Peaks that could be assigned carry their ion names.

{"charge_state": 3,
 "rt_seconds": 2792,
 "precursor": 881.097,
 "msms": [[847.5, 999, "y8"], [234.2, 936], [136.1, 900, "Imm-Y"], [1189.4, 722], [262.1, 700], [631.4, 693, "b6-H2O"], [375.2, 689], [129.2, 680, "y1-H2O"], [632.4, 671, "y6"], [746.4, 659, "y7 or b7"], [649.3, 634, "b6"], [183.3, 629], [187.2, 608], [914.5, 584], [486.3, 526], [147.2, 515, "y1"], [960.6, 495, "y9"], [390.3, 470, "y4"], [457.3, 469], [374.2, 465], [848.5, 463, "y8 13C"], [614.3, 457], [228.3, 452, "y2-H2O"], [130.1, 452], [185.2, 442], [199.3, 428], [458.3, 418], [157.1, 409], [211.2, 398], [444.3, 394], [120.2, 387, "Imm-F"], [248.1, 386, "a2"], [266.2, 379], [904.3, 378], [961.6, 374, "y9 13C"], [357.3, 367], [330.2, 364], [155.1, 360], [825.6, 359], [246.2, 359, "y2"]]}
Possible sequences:
* QFSGTQPLYTLDGDGTLTNNQSGVK - fairly confident, 90%
Modified residues: none
Molecular formula: C113H177N31O42
Calculated mass: 2640.2667 Da
Matched intensity: 43%
Backbone bonds with an ion: 7 of 24
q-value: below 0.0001
Protein: Maltose/maltodextrin transport system permease protein MalF (malF, Q7A937)
Taxon: Escherichia coli
Observed mass: 2640.269 Da
Residues whose order the peaks leave open: Q1-Q6, P7-T16, T18-N19, N20-Q21, S22-G23

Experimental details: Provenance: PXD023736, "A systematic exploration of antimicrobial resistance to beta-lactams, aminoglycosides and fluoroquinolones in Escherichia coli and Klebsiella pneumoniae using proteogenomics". Sample: Escherichia coli. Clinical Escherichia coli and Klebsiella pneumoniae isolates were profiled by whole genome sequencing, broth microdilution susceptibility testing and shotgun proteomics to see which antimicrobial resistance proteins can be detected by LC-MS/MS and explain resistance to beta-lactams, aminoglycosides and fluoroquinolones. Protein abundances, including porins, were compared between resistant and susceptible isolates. Experimental condition: material: cell pellet; medium: Mueller-Hinton II broth; time: overnight culture. Enzymatic digestion was performed using trypsin. Fragmentation by HCD; spectra measured on Orbitrap Fusion Lumos. Low-resolution MS/MS; allow 0.5 m/z on fragment masses.